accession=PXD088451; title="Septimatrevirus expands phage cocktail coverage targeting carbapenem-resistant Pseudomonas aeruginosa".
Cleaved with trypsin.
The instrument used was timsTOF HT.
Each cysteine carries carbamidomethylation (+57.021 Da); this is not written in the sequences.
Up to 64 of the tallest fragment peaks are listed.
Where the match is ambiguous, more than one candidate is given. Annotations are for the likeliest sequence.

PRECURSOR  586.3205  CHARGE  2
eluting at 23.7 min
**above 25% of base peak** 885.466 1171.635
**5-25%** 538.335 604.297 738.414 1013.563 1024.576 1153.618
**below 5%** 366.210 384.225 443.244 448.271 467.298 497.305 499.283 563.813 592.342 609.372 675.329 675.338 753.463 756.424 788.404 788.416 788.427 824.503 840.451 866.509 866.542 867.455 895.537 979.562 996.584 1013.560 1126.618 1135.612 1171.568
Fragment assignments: 604.297 (y6); 675.329 (y7); 788.416 (y8); 885.466 (y9); 443.244 (y9++); 1013.563 (y10); 384.225 (b4); 497.305 (b5); 867.455 (y9-H2O); 366.210 (b4-H2O); 1171.635 (p)
Possible identities:
  GTKPLAKAAEEG, very likely, 90%
Mods: none
Theoretical neutral mass: 1170.6245 Da
Intensity explained: 70%
Cleavages seen: 5 of 11
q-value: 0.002
Protein: Uncharacterized protein (A0A6M4B9T0)
Specificity: one end was not made by the enzyme